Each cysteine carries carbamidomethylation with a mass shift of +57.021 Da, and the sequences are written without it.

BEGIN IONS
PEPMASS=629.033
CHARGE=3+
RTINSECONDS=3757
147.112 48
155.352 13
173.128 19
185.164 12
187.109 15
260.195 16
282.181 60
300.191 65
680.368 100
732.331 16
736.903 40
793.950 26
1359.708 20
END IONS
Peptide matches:
  LSVLIPTFRDDPSALLK, probable, 90%
Share of listed intensity explained: 88%; Bonds covered: 5 of 16
Peak identities: {"147.112": "y1", "173.128": "a2", "187.109": "int SV", "260.195": "y2", "282.181": "b3-H2O", "300.191": "b3", "680.368": "y12 2+", "732.331": "int PTFRDD", "736.903": "y13 2+", "1359.708": "y12"}

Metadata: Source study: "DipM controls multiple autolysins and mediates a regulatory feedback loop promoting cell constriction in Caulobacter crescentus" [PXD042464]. Source organism: Caulobacter vibrioides. The peptides result from digestion with trypsin. The instrument was Q Exactive Plus, and the fragmentation method was HCD.